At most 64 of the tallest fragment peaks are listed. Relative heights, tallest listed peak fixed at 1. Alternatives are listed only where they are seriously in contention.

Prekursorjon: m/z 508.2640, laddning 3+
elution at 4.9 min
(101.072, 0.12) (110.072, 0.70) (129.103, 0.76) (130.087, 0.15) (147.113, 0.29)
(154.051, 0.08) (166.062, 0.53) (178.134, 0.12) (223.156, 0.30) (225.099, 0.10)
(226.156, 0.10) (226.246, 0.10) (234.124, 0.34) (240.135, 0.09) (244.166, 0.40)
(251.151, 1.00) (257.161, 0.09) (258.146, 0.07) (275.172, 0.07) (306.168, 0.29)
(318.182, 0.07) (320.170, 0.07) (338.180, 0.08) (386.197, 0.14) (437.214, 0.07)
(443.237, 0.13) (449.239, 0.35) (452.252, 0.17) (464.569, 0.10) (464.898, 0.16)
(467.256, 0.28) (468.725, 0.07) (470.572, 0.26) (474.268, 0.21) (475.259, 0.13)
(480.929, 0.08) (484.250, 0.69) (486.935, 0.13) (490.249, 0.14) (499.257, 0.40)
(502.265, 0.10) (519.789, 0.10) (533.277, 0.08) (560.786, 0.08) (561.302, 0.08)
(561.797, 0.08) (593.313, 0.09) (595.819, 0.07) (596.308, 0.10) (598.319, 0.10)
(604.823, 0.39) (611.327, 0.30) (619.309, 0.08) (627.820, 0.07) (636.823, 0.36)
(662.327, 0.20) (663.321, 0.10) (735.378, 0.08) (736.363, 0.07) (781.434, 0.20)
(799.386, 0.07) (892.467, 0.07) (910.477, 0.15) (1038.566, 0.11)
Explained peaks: y1 +K = 147.11; y2 +Q = 275.17; y4 +AQ = 474.27; y5 +H = 611.33; y5++ = 306.17; y7 +GI = 781.43; y8 +E = 910.48; y9 +K = 1038.57; y9++ = 519.79; y10++ +M[Oxidation] = 593.31; y11++ +S = 636.82; y12+++ +H = 470.57; b2 +LH = 251.15; b3 +S = 338.18; b7 = 799.39; b10++ +IHA = 560.79; y1-H2O = 129.10; y1-NH3 = 130.09; y2-H2O = 257.16; y2-NH3 = 258.15; y8-H2O = 892.47; y11-CH4SO++ = 604.82; y11-H2O++ = 627.82; b3-H2O = 320.17; b7-CH4SO = 735.38; a2 = 223.16; precursor-CH4SO+++ = 486.94; precursor-H2O+++ = 502.27; int(HS) = 225.10; int(EGIH) = 437.21; imm(Q) = 101.07; imm(H) = 110.07
Candidate sequences:
1) LHSM[Oxidation]KEGIHAQQK (0.99)
Mass error: -1.3 ppm; Share of listed intensity explained: 55%; From protein: Alpha-S1-casein (CSN1S1, P02662); Residues: 135-147; Organism: Bos taurus; Measured neutral mass: 1521.770 Da; Order taken from the database: none

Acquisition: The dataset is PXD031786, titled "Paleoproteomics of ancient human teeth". Organism(s): Homo sapiens. Recorded for this sample: material: ancient tooth. Protein cleavage by trypsin. Instrument | Orbitrap Exploris 480.